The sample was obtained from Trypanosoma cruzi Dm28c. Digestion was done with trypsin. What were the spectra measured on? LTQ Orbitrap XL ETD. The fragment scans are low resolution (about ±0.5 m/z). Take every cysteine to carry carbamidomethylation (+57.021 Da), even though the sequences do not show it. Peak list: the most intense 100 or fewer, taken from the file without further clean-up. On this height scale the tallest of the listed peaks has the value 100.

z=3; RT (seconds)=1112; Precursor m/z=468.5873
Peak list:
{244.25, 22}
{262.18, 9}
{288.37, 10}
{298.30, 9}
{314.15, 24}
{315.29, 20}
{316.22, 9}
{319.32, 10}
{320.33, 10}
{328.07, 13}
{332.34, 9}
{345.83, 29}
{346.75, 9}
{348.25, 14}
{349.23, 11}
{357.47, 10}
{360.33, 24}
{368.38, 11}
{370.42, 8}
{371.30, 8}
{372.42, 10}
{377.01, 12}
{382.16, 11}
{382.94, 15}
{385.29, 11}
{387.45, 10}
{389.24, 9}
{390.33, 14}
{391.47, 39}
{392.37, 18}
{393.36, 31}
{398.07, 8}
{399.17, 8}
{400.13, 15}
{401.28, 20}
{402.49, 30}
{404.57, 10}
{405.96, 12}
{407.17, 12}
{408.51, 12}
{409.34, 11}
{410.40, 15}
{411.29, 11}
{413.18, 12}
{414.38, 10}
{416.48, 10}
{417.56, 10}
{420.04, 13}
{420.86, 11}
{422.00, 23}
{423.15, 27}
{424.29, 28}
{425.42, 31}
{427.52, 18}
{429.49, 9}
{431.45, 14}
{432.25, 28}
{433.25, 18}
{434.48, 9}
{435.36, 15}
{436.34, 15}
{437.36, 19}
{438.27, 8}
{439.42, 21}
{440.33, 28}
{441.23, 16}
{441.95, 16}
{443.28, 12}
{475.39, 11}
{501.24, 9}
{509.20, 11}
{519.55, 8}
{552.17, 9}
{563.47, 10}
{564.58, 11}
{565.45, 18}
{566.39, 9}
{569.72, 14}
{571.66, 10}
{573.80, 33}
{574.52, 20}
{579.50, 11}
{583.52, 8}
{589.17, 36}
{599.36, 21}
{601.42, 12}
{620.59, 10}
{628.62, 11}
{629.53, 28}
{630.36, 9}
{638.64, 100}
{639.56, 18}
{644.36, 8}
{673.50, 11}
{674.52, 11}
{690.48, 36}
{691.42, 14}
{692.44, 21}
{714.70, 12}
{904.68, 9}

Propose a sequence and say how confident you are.
KEEITITNDKGR
Estimated probability: 99%
Alternative assignments: none

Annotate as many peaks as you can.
{"360.33": "y3", "475.39": "y4", "589.17": "y5", "690.48": "y6", "345.83": "y6++", "402.49": "y7++", "904.68": "y8", "573.80": "y10++", "638.64": "y11++", "601.42": "b5", "408.51": "b7++", "393.36": "y7-H2O++", "691.42": "y6 13C"}

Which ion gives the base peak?
The ion y11++ accounts for m/z 638.64: the last 11 residues (EEITITNDKGR), charge 2+.

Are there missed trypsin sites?
2: after K1 and K10.